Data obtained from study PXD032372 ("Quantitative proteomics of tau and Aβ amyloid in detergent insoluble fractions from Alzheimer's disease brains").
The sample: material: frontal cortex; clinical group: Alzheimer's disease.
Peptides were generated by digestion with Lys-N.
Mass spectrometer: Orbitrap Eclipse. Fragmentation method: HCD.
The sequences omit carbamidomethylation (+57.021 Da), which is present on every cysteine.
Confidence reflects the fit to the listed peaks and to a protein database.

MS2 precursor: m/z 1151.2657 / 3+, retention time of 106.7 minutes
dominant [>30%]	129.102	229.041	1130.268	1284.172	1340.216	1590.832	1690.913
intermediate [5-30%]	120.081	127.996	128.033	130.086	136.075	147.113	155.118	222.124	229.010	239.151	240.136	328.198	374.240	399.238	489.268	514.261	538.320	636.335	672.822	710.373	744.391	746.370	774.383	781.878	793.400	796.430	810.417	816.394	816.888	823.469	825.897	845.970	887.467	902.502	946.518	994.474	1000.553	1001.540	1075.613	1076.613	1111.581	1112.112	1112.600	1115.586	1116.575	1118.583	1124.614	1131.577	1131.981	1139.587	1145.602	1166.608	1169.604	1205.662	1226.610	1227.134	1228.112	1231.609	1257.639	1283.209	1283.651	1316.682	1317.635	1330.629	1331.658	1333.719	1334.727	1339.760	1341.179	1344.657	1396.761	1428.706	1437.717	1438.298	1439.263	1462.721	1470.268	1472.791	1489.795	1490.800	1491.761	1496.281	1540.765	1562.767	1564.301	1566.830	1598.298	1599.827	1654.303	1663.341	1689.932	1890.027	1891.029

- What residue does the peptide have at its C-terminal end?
  Lysine (K)

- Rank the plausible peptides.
  KQAADM(ox)ILLDDNFASIVTGVEEGRLIFDNLK (confident)

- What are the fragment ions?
  1590.832 y14, 129.102 y1-18, 746.370 b13^2+, 374.240 y3, 1490.800 y13 isotope, 514.261 b5, 120.081 b2-18^2+, 1489.795 y13, 816.888 b15-17^2+, 774.383 b7, 636.335 y5, 1000.553 b9, 1115.586 b10, 887.467 b8, 147.113 y1, 1689.932 y15, 1598.298 y29^2+, 1891.029 y17 isotope, 1145.602 p-17^3+, 1334.727 y11 isotope, 1344.657 b12, 1111.581 y20^2+, 240.136 b2-17, 1333.719 y11, 489.268 y4, 1890.027 y17, 672.822 b12^2+, 1226.610 y22^2+, 538.320 y9^2+, 1562.767 b14, 239.151 b2-18, 130.086 y1-17, 1076.613 y9 isotope, 1316.682 y11-17, 816.394 b15-18^2+, 1075.613 y9, 823.469 b8-64, 399.238 b4, 1472.791 y13-17, 1166.608 b11-64, 328.198 b3, 781.878 b14^2+

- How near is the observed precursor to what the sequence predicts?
  The error is +1.4 ppm, given a calculated m/z of 1151.2641.

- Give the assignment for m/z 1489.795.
  Peak m/z 1489.795 -> y13: the last 13 residues (GVEEGRLIFDNLK), charge 1+.

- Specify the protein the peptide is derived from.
  Sodium/potassium-transporting ATPase subunit alpha-1 (ATP1A1, P05023), residues 743 to 773 (other genes whose proteins hold it: 3).

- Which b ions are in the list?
  b3, b4, b5, b7, b8, b9, b10, b12, b13 and b14.